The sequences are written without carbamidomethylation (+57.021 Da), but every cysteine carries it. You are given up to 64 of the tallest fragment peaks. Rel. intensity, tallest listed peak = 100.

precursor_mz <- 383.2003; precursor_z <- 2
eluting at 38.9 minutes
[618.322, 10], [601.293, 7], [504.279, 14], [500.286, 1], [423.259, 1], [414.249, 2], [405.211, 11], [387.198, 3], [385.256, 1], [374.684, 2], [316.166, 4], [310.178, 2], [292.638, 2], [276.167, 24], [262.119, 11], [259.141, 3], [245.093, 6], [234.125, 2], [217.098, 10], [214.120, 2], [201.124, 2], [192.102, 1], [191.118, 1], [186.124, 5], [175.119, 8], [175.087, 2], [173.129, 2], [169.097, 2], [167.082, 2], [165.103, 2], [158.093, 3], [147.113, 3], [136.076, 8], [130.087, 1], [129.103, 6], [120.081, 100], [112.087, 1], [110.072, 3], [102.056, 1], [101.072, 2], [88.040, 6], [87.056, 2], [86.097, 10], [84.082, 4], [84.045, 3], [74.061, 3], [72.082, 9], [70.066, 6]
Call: FASVGER (0.80)
Observed mass: 764.386 Da
Labelled peaks:
72.082,immonium V
84.045,immonium E-H2O
102.056,immonium E
112.087,immonium R-NH3
120.081,immonium F
158.093,y1-NH3
175.119,y1
191.118,a2
374.684,precursor-NH3^2
387.198,b4-H2O
405.211,b4
601.293,y6-NH3
618.322,y6

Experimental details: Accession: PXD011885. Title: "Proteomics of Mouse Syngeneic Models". Taxonomy: Mus musculus. Experimental condition: strain: A20; tumor type: B cell lymphoma; extract: membrane-enriched fraction. The enzyme used for digestion was trypsin. Measured on Q Exactive (HCD).